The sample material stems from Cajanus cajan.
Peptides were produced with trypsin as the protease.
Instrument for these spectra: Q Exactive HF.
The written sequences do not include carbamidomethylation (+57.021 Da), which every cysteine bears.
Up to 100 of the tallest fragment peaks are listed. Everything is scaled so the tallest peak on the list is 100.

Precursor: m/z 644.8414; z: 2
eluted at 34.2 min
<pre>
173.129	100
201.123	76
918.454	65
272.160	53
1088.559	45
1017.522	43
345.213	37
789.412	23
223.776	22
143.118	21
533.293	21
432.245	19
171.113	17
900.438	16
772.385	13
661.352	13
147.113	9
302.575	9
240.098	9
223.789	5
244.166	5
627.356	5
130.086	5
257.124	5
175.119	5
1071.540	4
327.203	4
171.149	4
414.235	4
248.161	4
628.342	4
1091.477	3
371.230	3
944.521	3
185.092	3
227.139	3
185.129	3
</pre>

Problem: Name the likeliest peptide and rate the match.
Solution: SLAVEQQTSPTK (almost certain, 99%)

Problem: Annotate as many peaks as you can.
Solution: y1-NH3 at 130.086, AV-CO internal at 143.118, y1 at 147.113, AV internal at 171.113, a2 at 173.129, SP internal at 185.092, LA internal at 185.129, b2 at 201.123, a3 at 244.166, y2 at 248.161, QQ internal at 257.124, b3 at 272.160, y3-H2O at 327.203, y3 at 345.213, b4 at 371.230, y4-H2O at 414.235, y4 at 432.245, y5 at 533.293, y6 at 661.352, y7-NH3 at 772.385, y7 at 789.412, y8-H2O at 900.438, y8 at 918.454, y9 at 1017.522, y10-NH3 at 1071.540, y10 at 1088.559

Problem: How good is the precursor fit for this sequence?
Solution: Using the theoretical m/z of 644.8408, one obtains an error of +0.9 ppm.